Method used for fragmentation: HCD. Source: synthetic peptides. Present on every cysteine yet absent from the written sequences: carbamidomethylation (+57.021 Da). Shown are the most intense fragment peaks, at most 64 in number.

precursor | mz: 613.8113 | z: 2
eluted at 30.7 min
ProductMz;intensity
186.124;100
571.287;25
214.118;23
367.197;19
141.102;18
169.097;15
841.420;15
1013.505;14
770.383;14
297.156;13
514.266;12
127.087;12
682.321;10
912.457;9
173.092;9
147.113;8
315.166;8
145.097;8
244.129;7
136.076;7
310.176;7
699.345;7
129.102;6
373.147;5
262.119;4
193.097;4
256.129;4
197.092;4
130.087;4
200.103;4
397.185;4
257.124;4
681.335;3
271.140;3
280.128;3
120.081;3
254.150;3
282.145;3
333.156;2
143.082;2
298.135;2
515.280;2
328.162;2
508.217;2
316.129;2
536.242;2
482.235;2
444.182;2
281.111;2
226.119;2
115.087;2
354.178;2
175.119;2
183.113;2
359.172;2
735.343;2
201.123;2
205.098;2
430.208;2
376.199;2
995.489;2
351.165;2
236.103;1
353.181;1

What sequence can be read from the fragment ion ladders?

Precursor m/z 613.8113 at 2+ works out to 1225.608 Da neutral mass.

y ladder from the C-terminus, baseline water + proton = 19.018:
y1 147.113: +128.095 = K
y2 310.176: +163.063 = Y
y3 367.197: +57.021 = G
y4 514.266: +147.069 = F
y5 571.287: +57.021 = G
y6 699.345: +128.058 = Q
y7 770.383: +71.038 = A
y8 841.420: +71.037 = A
y9 912.457: +71.037 = A
y10 1013.505: +101.048 = T
From the last y ion up to MH+: 213.11 = a gap that could be G + R, or N + V

b-ion ladder, read starting at the N-terminus, from a single proton (1.007):
b2 214.118: +213.111 = a gap that could be G + R, or N + V
b3 315.166: +101.048 = T

Combined: <gap 213.111>TAAAQGFGYK. These steps give only the mass of each gap.

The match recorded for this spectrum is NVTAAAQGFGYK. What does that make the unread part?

NV accounts for the 213.111 gap (calc. 213.111).
Total: 1225.609 Da calculated, 1225.608 Da from the precursor.

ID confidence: 99%
Matched peaks:
115.09  int(AA-CO)
120.08  immonium F
129.10  y1-H2O+
130.09  y1-NH3+
136.08  immonium Y
143.08  int(AA)
145.10  int(TA-CO)
147.11  y1+
173.09  int(TA)
183.11  int(VT-H2O)
186.12  a2+
197.09  b2-NH3+
200.10  int(AQ)
201.12  int(VT)
205.10  int(GF)
214.12  b2+
226.12  int(TAA-H2O)
244.13  int(TAA)
257.12  int(AQG)
262.12  int(GFG)
271.14  int(AAQ)
297.16  b3-H2O+
310.18  y2+
315.17  b3+
328.16  int(AAQG)
333.16  int(QGF)
367.20  y3+
514.27  y4+
571.29  y5+
682.32  y6-NH3+
699.35  y6+
770.38  y7+
841.42  y8+
912.46  y9+
995.49  y10-H2O+
1013.51  y10+